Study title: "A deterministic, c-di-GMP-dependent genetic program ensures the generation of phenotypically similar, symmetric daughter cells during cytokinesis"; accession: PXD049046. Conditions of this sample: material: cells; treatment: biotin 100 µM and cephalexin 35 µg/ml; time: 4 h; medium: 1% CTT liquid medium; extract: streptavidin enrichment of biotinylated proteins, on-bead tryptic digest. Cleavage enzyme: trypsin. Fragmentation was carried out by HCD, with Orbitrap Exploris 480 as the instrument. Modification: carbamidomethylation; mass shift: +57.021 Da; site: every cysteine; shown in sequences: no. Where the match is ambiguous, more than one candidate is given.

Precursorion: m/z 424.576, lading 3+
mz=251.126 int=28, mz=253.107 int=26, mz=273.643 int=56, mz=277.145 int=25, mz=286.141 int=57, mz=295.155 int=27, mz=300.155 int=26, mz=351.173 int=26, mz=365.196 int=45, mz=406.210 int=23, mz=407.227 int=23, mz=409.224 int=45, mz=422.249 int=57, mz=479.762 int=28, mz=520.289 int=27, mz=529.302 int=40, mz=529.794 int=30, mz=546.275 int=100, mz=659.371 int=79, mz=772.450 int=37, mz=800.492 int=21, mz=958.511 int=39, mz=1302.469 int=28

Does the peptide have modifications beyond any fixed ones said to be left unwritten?
No, none.

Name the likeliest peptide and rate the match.
1. TLVDALIHSFR (near certain, 99%)

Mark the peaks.
y4	546.275
y5	659.371
y7^2	422.249
internal VDA	286.141
y4^2	273.643
y3	409.224
y9^2	529.302
y8	958.511
y6	772.450
y8^2	479.762
y9-H2O^2	520.289
internal DAL	300.155

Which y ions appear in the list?
y3, y4, y5, y6, y7, y8 and y9.

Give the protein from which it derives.
Cytochrome (BHS09_24680, A0AAE6G3D5), residues 129 to 139; it is shared, with other genes numbering 1.

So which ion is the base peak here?
m/z 546.275 is identified as y4, representing the last 4 residues (HSFR), charge 1+.

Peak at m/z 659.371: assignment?
The annotation at m/z 659.371 is y5, which stands for the last 5 residues (IHSFR), charge 1+.